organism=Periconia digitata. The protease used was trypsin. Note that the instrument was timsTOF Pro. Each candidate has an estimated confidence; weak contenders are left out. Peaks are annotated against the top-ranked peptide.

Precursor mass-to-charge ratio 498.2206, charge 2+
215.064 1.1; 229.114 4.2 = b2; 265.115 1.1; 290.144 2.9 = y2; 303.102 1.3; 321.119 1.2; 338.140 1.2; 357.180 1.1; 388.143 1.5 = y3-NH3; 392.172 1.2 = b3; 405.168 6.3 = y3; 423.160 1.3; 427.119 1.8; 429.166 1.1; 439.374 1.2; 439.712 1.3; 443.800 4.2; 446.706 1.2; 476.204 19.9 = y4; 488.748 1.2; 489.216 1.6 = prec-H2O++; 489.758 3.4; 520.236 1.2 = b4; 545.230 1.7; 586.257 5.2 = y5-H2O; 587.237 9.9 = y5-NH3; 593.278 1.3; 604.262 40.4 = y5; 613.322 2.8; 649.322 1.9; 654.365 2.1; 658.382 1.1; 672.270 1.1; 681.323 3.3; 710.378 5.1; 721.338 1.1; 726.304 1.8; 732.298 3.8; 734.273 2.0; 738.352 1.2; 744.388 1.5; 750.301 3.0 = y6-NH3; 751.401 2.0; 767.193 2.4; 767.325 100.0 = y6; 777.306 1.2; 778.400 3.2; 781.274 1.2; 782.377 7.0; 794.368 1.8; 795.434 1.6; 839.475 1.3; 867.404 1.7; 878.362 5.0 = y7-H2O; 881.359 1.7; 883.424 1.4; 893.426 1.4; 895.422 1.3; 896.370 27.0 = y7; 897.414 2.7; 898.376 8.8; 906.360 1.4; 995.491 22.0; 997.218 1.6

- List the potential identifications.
  * VEYQADDR (prob. 0.99)

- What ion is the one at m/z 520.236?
  m/z 520.236 is due to b4, that is, the first 4 residues (VEYQ), charge 1+.

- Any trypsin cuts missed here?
  No missed sites.

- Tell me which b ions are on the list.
  b2, b3 and b4.